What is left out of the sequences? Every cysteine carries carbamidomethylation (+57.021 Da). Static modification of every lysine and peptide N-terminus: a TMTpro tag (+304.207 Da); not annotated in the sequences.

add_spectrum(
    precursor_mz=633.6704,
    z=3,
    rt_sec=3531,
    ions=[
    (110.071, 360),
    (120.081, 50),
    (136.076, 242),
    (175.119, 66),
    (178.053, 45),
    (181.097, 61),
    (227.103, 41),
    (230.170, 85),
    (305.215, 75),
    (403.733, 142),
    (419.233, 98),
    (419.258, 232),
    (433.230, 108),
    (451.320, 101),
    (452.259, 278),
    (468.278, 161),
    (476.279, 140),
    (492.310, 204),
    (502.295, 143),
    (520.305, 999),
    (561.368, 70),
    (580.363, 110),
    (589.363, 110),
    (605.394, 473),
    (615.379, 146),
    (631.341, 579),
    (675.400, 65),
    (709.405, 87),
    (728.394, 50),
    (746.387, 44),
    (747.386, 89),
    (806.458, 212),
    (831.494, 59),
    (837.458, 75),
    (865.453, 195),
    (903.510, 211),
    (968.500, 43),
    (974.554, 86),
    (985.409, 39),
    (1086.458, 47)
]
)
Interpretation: YYPHMPPEEK
Certainty: 99%
Other contenders: none in contention
Theoretical neutral mass: 1897.9894 Da
Matched intensity: 47%
Cleavages seen: 9 of 9
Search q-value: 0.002
Species: Mus musculus
Observed mass: 1897.989 Da
Peptide ends: one end was not made by the enzyme
Matched peaks:
110.071,imm. H
136.076,imm. Y
227.103,int. PE
305.215,tag ion
403.733,y4++
433.230,b4++
451.320,y1
452.259,y5++
468.278,b1
580.363,y2
631.341,b2
709.405,y3
728.394,b3
806.458,y4
837.458,a4
865.453,b4
903.510,y5

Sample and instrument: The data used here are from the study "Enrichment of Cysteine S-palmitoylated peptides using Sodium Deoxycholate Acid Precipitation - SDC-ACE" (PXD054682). Species in the dataset: Acyrthosiphon pisum and Mus musculus. Digestion enzyme: trypsin. Fragmentation was carried out by HCD.